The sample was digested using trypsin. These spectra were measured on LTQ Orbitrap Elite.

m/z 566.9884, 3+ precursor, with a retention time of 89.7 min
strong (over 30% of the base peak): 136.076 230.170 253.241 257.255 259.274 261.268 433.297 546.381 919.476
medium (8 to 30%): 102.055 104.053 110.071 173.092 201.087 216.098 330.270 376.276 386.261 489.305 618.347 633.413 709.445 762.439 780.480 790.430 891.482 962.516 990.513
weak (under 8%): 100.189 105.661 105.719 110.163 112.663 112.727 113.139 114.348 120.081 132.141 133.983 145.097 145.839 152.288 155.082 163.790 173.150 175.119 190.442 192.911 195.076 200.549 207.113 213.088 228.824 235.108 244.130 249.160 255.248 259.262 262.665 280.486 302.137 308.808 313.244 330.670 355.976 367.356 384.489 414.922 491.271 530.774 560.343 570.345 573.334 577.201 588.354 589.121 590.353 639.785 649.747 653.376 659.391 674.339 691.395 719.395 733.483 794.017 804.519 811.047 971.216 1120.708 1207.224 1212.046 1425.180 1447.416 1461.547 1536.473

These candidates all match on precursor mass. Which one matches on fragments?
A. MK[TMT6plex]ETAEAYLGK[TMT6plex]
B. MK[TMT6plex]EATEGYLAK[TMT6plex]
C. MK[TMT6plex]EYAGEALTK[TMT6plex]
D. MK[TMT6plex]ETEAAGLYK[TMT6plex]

A
The number of matched b and y ions is 11 for A, 6 for B, 3 for C and 8 for D.

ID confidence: 99%
Ion assignments: 102.055 is imm E, 104.053 is imm M, 136.076 is imm Y, 230.170 is intact tag, 302.137 is int ETA, 376.276 is y(1), 433.297 is y(2), 489.305 is b(2), 546.381 is y(3), 570.345 is int K[TMT6plex]ET-H2O, 588.354 is int K[TMT6plex]ET, 590.353 is a(3), 618.347 is b(3), 659.391 is int K[TMT6plex]ETA, 709.445 is y(4), 719.395 is b(4), 762.439 is a(5), 780.480 is y(5), 790.430 is b(5), 891.482 is a(6), 919.476 is b(6), 962.516 is a(7), 990.513 is b(7)